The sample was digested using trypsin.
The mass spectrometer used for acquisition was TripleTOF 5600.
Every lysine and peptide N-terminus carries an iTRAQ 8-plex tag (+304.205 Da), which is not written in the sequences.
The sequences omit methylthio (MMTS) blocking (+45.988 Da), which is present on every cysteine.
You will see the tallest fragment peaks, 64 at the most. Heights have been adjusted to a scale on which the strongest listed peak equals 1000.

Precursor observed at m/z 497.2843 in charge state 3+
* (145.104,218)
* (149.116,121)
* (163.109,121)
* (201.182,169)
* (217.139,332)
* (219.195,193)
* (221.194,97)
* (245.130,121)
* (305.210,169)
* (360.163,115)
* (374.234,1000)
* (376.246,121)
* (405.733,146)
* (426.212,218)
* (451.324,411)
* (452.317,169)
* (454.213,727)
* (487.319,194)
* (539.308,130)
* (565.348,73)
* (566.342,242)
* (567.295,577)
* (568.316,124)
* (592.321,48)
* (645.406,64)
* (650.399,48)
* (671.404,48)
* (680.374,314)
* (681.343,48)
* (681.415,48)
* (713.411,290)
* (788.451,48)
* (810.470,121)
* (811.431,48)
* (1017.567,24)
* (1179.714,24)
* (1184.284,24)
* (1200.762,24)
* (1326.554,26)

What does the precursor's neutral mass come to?
A neutral mass of 1488.831 Da follows from (m/z − 1.00728) × 3.

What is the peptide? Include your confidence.
1. CILPFDK (0.99)

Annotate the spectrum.
245.130,int. PF
305.210,intact tag
405.733,y4 2+
426.212,a1
451.324,y1
454.213,b1
539.308,a2
566.342,y2
567.295,b2
680.374,b3
713.411,y3
810.470,y4

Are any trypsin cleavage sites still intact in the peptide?
Missed cleavages: none.

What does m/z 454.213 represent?
m/z 454.213 = b1; the first residue (C), charge 1+.

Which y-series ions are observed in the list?
y1, y2, y3 and y4.